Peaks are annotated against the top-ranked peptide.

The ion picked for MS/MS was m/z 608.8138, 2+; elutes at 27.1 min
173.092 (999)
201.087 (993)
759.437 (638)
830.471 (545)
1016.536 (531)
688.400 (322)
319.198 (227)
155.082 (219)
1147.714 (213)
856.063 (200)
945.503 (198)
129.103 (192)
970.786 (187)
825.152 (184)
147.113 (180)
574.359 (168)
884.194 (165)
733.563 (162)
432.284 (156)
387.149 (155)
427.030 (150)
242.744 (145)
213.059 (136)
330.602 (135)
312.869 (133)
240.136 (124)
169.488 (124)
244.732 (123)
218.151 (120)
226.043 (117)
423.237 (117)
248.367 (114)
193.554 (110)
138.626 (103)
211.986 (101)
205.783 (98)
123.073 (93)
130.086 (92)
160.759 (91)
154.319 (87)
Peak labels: 147.113: y1 +K, 218.151: y2 +A, 319.198: y3 +T, 432.284: y4 +L, 574.359: y6 +AA, 688.400: y7 +N, 759.437: y8 +A, 830.471: y9 +A, 945.503: y10 +D, 1016.536: y11 +A, 201.087: b2 +AE, 387.149: b4 +AD, 129.103: y1-H2O, 130.086: y1-NH3, 173.092: a2
ID: AEADAANAALTAK
How sure: 99%
Other possibilities: none found
Modifications: none
Molecular formula: C50H85N15O20
Calculated monoisotopic mass: 1215.6095 Da
Precursor mass error: +2.9 ppm
Intensity explained: 62%
Backbone bonds with an ion: 10 of 12
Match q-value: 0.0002
From protein: Efflux transporter periplasmic adaptor subunit (THSYN_32315, A0A2K8UJ74)
Position in protein: 116-128
Protein's organism: Candidatus Thiodictyon
Neutral mass: 1215.613 Da
Order not shown by the fragments: A1-E2

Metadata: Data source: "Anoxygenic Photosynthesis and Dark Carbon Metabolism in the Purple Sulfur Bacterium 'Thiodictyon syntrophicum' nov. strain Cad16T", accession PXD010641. The sample was taken from Candidatus Thiodictyon syntrophicum str. Cad16. Peptides were generated by digestion with trypsin. Instrument = Q Exactive; fragmentation = HCD.